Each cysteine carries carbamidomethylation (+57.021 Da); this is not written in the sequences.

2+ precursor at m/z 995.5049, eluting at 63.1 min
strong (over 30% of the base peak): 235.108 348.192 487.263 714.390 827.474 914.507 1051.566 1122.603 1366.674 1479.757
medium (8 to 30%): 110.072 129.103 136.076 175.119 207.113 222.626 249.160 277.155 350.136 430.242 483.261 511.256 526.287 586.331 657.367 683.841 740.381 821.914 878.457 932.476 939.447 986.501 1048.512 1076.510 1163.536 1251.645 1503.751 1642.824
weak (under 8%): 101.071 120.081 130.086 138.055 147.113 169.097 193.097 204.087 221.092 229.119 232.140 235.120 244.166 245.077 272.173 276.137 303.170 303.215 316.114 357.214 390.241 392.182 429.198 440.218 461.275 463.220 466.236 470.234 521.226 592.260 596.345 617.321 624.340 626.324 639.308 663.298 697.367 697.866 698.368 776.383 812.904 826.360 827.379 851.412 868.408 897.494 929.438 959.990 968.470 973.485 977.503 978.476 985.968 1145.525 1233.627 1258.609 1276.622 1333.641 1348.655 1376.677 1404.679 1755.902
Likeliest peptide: AYLYIDEAHSIGAVGPTGR
Reliability: high, 99%
Other possibilities: n/a
Modified residues: none | Calculated monoisotopic mass: 1988.9956 Da | Backbone bonds with an ion: 17 of 18 | Organism: Homo sapiens
Identified fragments:
348.192 b3
914.507 y10
1051.566 y11
235.108 b2
1366.674 y14
714.390 y8
487.263 y5
1122.603 y12
1479.757 y15
827.474 y9
511.256 b4
821.914 y16^2+
1251.645 y13
878.457 y17^2+
207.113 a2
586.331 y6
136.076 immonium Y
740.381 y15^2+
986.501 parent-H2O^2+
277.155 internal YL
483.261 a4
175.119 y1
1642.824 y16
249.160 internal YL-CO
1163.536 b10
430.242 y4
1076.510 b9
657.367 y7
683.841 y14^2+
110.072 immonium H
939.447 b8
526.287 y11^2+
1048.512 a9
1503.751 b14
1258.609 b11-H2O
392.182 internal YID
1276.622 b11
624.340 b5
232.140 y2
626.324 y13^2+
1404.679 b13
868.408 b7
1145.525 b10-H2O
617.321 y13-H2O^2+
812.904 y16-H2O^2+
1233.627 y13-H2O
1348.655 y14-H2O
596.345 a5
521.226 internal YIDE
1333.641 b12
440.218 internal YLY
316.114 internal DEA
1755.902 y17
470.234 y5-NH3
959.990 y18^2+
390.241 internal LYI
245.077 internal DE
229.119 internal ID
429.198 internal IDEA
1376.677 a13
697.367 y8-NH3

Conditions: This sample is of Homo sapiens origin. Sample conditions: material: bladder tissue; method: LC-MS/MS, Q Exactive HF. Protein digestion was performed with trypsin. The experiment used HCD for fragmentation.